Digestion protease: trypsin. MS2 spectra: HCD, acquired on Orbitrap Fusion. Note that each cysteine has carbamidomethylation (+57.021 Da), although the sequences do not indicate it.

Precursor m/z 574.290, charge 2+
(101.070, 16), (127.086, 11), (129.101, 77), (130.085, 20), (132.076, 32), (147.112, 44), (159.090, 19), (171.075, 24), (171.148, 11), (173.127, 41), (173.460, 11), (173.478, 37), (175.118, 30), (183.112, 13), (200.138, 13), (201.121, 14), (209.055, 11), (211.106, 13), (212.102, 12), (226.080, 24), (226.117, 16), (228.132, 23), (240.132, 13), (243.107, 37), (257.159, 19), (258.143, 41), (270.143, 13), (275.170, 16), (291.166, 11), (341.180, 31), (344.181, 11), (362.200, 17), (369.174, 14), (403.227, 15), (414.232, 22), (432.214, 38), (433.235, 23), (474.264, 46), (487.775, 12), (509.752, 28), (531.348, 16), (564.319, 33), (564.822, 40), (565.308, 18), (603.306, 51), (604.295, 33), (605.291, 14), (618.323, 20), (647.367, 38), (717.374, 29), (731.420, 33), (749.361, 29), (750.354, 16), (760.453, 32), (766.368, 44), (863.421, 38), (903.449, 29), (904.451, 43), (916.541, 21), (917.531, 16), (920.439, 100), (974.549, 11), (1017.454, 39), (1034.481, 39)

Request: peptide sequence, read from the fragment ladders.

Charge 2+ and m/z 574.290 put the neutral mass of the precursor at 1146.565 Da.

y series from the C-terminal end, starting value H2O + H+ (19.018):
y1 175.118: +156.100 = R
y3 403.227: +228.109 = a gap (could be D + L/I, or E + V, or M + P, in either order)
y4 474.264: +71.037 = A
y5 603.306: +129.042 = E
y6 766.368: +163.062 = Y
y7 863.421: +97.053 = P
y8 920.439: +57.018 = G
y9 1034.481: +114.042 = N
The last y ion falls 113.09 short of MH+, which corresponds to L/I

Combined: LNGPYEA{228.109}R. These steps give only the mass of each gap. Mass does not tell L from I, so L stands for either.

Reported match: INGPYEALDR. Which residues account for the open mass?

LD weighs 228.111, for the gap of 228.109.
The peptide's calculated mass is 1146.567 Da.

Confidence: almost certain, 99%
Labelled peaks: 175.118 is y1, 403.227 is y3, 474.264 is y4, 603.306 is y5, 766.368 is y6, 863.421 is y7, 432.214 is y7++, 920.439 is y8, 1034.481 is y9, 228.132 is b2, 1017.454 is y9-NH3, 211.106 is b2-NH3, 200.138 is a2, 257.159 is a3
Probable co-eluting peptide: QTGVLTLAAGSK, charge 2, m/z 573.33; its peaks: 147.112 is y1, 291.166 is y3, 362.200 is y4, 433.235 is y5, 647.367 is y7, 760.453 is y8, 916.541 is y10